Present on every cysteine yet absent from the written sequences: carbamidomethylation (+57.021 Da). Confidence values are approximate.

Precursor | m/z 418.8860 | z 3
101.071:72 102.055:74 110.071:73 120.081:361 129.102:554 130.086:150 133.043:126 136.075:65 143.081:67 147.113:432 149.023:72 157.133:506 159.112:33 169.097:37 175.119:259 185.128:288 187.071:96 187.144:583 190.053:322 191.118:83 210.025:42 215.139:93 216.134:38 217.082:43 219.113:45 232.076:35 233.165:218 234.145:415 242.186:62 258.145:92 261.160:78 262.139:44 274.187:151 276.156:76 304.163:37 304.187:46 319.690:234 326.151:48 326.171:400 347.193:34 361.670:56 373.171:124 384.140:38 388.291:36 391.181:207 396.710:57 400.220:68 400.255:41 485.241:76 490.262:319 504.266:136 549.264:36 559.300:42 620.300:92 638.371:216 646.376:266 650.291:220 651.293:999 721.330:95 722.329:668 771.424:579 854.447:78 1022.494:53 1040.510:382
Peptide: TLADTDPTHRK
Match confidence: 99%
Molecular formula: C52H87N17O19 | Share of listed intensity explained: 26% | Bond coverage: 5 of 10 | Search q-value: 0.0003 | Precursor neutral mass: 1253.636 Da | Residues the ladder does not order: T1-L2, T5-D6, P7-R10
Matched peaks: immonium H (110.071), y1-H2O (129.102), y1-NH3 (130.086), y1 (147.113), a2 (187.144), b2 (215.139), y5^2 (319.690), y8^2 (485.241), y5 (638.371), y7 (854.447), y9-H2O (1022.494), y9 (1040.510)

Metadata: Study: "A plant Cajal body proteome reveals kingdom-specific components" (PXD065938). Sample origin: Nicotiana benthamiana. Experimental condition: material: leaf nuclear fractions and isolated Cajal bodies; extract: fluorescence-activated sorted nuclei and particles, crosslink reversed; method: label-free, Orbitrap Exploris 480, top20 HCD; pooled peak list. Peptides were produced with trypsin as the protease. Note that fragments of known charge are reported as if singly charged.